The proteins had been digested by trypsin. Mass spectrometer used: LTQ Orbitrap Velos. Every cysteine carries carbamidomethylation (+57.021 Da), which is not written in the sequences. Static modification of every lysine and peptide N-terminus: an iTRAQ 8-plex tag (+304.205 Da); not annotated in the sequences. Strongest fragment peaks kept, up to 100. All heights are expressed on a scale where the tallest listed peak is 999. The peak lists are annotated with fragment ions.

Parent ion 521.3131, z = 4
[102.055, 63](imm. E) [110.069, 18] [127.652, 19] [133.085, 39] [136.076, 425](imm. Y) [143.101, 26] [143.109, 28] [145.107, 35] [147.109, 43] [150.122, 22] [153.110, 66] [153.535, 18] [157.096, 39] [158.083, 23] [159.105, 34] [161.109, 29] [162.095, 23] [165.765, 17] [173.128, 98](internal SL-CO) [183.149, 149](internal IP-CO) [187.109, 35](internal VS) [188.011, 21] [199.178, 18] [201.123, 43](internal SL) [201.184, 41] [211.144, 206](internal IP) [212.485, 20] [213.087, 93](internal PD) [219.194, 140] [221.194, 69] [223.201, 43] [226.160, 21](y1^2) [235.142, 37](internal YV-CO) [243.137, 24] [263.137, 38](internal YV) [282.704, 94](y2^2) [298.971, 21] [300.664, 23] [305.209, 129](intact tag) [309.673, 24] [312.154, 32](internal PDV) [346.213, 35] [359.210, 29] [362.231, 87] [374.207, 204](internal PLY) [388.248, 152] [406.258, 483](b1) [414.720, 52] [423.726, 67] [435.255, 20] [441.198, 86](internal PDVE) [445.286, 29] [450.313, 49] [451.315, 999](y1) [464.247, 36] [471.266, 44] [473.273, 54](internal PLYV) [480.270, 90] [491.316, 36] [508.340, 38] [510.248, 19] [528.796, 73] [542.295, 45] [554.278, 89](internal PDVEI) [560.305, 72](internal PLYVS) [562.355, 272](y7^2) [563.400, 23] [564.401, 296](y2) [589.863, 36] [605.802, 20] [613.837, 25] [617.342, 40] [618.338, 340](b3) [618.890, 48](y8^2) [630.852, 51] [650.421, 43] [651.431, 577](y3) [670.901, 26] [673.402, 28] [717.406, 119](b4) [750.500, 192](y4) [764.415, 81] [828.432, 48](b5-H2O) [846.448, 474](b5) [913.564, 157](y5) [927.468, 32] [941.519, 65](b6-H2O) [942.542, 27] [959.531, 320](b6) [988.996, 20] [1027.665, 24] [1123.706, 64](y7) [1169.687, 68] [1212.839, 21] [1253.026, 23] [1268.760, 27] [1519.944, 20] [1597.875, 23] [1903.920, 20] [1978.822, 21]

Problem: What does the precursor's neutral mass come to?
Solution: The value is 2081.223 Da, the product of (m/z − 1.00728) and 4.

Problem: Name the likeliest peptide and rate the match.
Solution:
1) TPDVEIPLYVSLK, probability 99%

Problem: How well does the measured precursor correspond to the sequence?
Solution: The theoretical m/z is 521.3131, which gives an error of 0.0 ppm.

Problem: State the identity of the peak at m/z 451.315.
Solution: The m/z 451.315 peak is y1, meaning the last residue (K), charge 1+.

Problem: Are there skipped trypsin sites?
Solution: No missed sites.

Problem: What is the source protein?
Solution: J domain-containing protein (PHATRDRAFT_18036, B7FRV0), residues 147 to 159.